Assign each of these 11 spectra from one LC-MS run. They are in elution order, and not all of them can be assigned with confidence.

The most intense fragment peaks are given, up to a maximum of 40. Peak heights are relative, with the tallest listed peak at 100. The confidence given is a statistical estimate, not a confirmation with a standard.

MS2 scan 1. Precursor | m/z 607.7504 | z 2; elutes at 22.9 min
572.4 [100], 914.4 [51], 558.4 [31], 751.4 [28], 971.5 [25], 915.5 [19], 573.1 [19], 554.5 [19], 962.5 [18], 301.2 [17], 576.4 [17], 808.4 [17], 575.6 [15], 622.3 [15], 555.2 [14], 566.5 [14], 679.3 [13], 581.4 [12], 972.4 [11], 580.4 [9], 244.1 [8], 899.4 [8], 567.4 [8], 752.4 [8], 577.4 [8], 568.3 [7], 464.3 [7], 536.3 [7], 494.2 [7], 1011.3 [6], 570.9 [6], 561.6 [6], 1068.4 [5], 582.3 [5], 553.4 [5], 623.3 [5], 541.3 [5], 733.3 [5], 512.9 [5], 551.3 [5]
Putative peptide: D[Carbamidomethyl]QYEQM[Oxidation]AEK
ID confidence: 20%
Other contenders: [Carbamidomethyl]-DQYEQM[Oxidation]AEK [20%]
Fragment assignments (top candidate):
b(2)	301.2
b(3)	464.3
y(4)	494.2
y(8)-18^2	512.9
b(4)-17	576.4
b(4)-17 13C	577.4
y(5)	622.3
y(5) 13C	623.3
y(6)-18	733.3
y(6)	751.4
y(6) 13C	752.4
y(7)	914.4
y(7) 13C	915.5
b(8)	1068.4

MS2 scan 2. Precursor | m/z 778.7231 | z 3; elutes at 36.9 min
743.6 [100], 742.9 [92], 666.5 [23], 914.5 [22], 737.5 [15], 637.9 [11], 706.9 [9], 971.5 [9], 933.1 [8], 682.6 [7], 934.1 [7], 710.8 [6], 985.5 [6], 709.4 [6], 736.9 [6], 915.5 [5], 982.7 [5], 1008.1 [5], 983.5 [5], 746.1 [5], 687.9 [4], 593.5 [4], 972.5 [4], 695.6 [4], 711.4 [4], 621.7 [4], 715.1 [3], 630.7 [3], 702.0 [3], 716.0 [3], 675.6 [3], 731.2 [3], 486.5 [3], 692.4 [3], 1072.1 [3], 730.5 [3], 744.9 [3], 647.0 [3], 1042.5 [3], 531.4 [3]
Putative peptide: AAAPQAQAPAAATTAAPGAVD[Carbamidomethyl]EAAGK
ID confidence: 15%
Other contenders: AAAPQAQAPAAATTAAPGAVDE[Carbamidomethyl]AAGK [15%]
Fragment assignments (top candidate):
b(15)-18^2	637.9
b(8)	709.4
y(10)	971.5
y(10) 13C	972.5
y(11)	1042.5

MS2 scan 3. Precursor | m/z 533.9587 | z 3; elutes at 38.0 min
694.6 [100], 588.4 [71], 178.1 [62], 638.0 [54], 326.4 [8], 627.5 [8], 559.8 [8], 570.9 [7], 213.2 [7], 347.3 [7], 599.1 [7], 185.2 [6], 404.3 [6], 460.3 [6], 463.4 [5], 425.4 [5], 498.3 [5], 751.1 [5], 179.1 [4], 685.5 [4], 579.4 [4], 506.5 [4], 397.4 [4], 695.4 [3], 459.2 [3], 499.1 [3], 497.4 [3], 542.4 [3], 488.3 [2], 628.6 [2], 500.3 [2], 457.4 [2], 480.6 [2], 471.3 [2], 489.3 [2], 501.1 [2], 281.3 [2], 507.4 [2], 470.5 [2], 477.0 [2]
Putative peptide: not identified

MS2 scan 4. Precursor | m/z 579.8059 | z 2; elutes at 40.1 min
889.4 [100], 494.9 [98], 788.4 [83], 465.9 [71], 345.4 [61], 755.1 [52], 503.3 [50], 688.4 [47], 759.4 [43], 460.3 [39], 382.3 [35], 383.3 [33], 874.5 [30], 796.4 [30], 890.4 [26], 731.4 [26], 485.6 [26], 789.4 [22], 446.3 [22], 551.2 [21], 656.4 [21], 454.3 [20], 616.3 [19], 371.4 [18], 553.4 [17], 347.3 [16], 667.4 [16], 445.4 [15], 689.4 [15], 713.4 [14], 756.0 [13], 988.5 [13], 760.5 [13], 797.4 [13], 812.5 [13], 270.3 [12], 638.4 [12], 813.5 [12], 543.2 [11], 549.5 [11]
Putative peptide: GIVTGDLGVD[Carbamidomethyl]R
ID confidence: 75%
Fragment assignments:
b(3)	270.3
y(2)	347.3
y(8)^2	445.4
y(3)	446.3
y(9)^2	494.9
y(4)	503.3
b(6)	543.2
y(10)^2	551.2
y(5)	616.3
b(7)-18	638.4
b(7)	656.4
b(8)	713.4
y(6)	731.4
y(7)	788.4
y(7) 13C	789.4
b(9)	812.5
y(8)	889.4
y(8) 13C	890.4
y(9)	988.5

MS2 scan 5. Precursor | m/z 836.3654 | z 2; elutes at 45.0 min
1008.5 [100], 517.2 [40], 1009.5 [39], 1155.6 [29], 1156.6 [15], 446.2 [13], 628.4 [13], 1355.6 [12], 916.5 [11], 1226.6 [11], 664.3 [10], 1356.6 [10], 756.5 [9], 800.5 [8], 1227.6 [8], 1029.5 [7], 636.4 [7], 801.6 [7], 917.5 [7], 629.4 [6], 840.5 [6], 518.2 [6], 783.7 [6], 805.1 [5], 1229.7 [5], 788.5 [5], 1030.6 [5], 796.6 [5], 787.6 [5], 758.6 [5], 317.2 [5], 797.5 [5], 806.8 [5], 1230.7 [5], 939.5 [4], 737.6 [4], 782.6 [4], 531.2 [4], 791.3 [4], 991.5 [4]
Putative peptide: [Carbamidomethyl]-VC[Carbamidomethyl]EAFPNTFEASDK
ID confidence: 40%
Fragment assignments:
b(2)	317.2
b(3)	446.2
b(4)	517.2
b(4) 13C	518.2
y(5)-18	531.2
a(5)	636.4
b(5)	664.3
y(13)^2	758.6
y(9)-17	991.5
y(9)	1008.5
y(9) 13C	1009.5
y(10)	1155.6
y(10) 13C	1156.6
y(11)	1226.6
y(11) 13C	1227.6
y(12)	1355.6
y(12) 13C	1356.6

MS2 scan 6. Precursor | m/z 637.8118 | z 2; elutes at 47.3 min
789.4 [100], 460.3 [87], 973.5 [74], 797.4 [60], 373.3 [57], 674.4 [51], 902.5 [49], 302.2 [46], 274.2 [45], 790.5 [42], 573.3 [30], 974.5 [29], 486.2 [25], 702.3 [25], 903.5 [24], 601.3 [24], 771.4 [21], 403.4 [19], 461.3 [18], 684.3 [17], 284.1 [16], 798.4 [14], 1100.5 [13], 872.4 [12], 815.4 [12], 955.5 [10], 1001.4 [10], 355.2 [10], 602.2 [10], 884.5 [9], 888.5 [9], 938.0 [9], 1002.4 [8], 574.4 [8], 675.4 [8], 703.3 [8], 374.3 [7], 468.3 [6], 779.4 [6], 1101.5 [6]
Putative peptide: [Carbamidomethyl]-DEALDTLGEVR
ID confidence: 45%
Other contenders: D[Carbamidomethyl]EALDTLGEVR [15%]; DE[Carbamidomethyl]ALDTLGEVR [15%]
Fragment assignments (top candidate):
y(2)	274.2
b(2)-18	284.1
b(2)	302.2
b(3)-18	355.2
b(3)	373.3
b(3) 13C	374.3
y(3)	403.4
y(4)	460.3
y(4) 13C	461.3
b(4)-18	468.3
b(4)	486.2
y(5)	573.3
y(5) 13C	574.4
b(5)	601.3
b(5) 13C	602.2
y(6)	674.4
y(6) 13C	675.4
b(6)-18	684.3
b(6)	702.3
b(6) 13C	703.3
y(7)-18	771.4
y(7)	789.4
y(7) 13C	790.5
b(7)-18	797.4
b(7)-18 13C	798.4
b(7)	815.4
b(8)	872.4
y(8)-18	884.5
y(8)	902.5
y(8) 13C	903.5
y(9)-18	955.5
y(9)	973.5
y(9) 13C	974.5
b(9)	1001.4
b(10)	1100.5
b(10) 13C	1101.5

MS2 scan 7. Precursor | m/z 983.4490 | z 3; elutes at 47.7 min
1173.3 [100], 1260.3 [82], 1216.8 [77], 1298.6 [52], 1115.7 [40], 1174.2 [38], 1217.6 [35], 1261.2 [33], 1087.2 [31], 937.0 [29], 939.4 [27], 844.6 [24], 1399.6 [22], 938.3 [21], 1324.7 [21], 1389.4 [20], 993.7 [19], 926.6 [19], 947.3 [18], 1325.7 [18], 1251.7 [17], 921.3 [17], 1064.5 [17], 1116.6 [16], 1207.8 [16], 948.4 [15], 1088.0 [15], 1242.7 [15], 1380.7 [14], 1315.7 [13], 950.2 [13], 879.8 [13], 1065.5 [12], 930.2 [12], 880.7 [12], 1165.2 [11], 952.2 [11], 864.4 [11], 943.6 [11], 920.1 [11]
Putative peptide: VAEESSN[Deamidated]GWNNAGTGHSALAELNYTPEK with an M+1 precursor
ID confidence: 75%
Other contenders: VAEESSNGWN[Deamidated]NAGTGHSALAELNYTPEK with an M+1 precursor [5%]
Fragment assignments (top candidate):
y(16)^2	844.6
y(7)	864.4
y(17)^2	879.8
y(26)^3	926.6
y(18)^2	937.0
y(9)	1064.5
y(9) 13C	1065.5
y(20)^2	1087.2
y(21)^2	1115.7
y(22)^2	1173.3
y(23)^2	1216.8
y(24)^2 or b(12)	1260.3
y(25)^2	1324.7
y(26)^2	1389.4

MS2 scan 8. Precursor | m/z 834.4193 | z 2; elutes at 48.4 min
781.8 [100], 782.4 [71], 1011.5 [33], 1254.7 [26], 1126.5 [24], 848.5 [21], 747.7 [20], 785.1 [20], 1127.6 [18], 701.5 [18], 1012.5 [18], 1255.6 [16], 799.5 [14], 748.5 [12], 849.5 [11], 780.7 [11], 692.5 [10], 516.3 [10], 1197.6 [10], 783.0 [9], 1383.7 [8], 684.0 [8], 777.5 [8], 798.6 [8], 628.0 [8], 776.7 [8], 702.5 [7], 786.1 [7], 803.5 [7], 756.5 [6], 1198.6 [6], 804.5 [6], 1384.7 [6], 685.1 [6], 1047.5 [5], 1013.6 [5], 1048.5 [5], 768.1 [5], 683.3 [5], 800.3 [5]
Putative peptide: VGQEGADYFK[Carbamidomethyl]ELVR
ID confidence: 60%
Other contenders: VGQEGADYFKE[Carbamidomethyl]LVR [15%]
Fragment assignments (top candidate):
y(4)	516.3
y(10)^2	628.0
y(11)^2	692.5
y(5)	701.5
y(5) 13C	702.5
y(12)^2	756.5
y(13)^2	785.1
y(6)	848.5
y(6) 13C	849.5
y(7)	1011.5
y(7) 13C	1012.5
y(8)	1126.5
y(8) 13C	1127.6
y(9)	1197.6
y(9) 13C	1198.6
y(10)	1254.7
y(10) 13C	1255.6
y(11)	1383.7
y(11) 13C	1384.7

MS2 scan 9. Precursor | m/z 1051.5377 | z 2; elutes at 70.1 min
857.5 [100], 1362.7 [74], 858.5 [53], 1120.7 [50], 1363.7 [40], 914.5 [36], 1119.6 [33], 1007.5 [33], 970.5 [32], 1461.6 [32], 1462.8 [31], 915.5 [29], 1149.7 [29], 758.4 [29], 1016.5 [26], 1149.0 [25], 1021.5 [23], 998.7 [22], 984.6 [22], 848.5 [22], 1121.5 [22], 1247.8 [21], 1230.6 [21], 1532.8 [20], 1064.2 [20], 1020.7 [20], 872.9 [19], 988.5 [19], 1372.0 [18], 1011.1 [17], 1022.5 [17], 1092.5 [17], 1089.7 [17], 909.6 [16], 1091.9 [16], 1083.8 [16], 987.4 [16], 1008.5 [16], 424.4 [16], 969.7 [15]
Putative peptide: LGTVAQAVDQ[Deamidated]AC[Carbamidomethyl]EGAISAVLK
ID confidence: 75%
Fragment assignments:
b(5)-18	424.4
y(8)	758.4
y(17)-18^2	857.5
b(10)	984.6
y(12)-17	1230.6
y(12)	1247.8
y(13)	1362.7
y(13) 13C	1363.7
y(14)	1461.6
y(14) 13C	1462.8
y(15)	1532.8

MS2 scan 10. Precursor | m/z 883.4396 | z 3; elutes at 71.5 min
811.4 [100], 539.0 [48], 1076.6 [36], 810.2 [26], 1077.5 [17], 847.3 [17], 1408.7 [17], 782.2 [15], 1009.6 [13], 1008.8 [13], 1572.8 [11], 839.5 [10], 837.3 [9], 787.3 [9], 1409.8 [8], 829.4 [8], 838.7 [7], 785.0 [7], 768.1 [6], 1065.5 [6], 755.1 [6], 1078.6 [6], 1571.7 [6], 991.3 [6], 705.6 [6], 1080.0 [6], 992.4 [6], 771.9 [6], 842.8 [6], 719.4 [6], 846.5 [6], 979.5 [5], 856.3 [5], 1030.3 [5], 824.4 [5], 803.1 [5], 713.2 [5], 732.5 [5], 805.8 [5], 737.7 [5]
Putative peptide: AGVTPNFFLFADAGYPPYGSTVVTR with an M+1 precursor
ID confidence: 50%
Other contenders: AGVTPN[Deamidated]FFLFADAGYPPYGSTVVTR [5%]
Fragment assignments (top candidate):
y(10)^2	539.0
y(7)	719.4
y(9)	979.5
y(10)	1076.6
b(14)	1408.7
b(14) 13C	1409.8
b(15)	1571.7

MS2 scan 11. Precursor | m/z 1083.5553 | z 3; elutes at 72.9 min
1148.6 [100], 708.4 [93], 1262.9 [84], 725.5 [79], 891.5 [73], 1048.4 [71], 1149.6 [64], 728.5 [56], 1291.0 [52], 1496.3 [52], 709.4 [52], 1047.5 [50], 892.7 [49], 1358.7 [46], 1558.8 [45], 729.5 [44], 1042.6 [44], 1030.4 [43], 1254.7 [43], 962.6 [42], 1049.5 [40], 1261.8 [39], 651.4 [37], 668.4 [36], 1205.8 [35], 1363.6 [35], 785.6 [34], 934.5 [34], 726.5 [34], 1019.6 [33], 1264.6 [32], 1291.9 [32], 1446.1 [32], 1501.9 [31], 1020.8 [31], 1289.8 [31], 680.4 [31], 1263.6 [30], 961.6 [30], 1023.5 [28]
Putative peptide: [Carbamidomethyl]-GAGLNAAIPDSAYEAVGASLGSAADAYGAQLVLK
ID confidence: 20%
Other contenders: GAGLNAAIPDSAYE[Carbamidomethyl]AVGASLGSAADAYGAQLVLK [10%]; GAGLNAAIPD[Carbamidomethyl]SAYEAVGASLGSAADAYGAQLVLK [5%]
Fragment assignments (top candidate):
b(8)	725.5
b(8) 13C	726.5
y(7)	728.5
y(8)	891.5
y(8) 13C	892.7
y(9)	962.6
y(11)	1148.6
y(11) 13C	1149.6
y(26)^2	1262.9
b(28)^2	1289.8
y(14)	1363.6
b(31)^2	1446.1

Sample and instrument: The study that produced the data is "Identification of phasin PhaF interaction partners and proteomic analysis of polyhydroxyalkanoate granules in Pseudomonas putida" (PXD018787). Source organism: Pseudomonas putida KT2440. Sample conditions: strain: KT2440; material: PHA granules; medium: M63 nitrogen-limited minimal medium with 15 mM sodium octanoate; time: 24 hours; extract: sucrose gradient granule isolation. The digest was prepared with trypsin. Data were collected with CID fragmentation on LTQ Orbitrap Velos. Expect fragment mass errors of up to 0.5 m/z.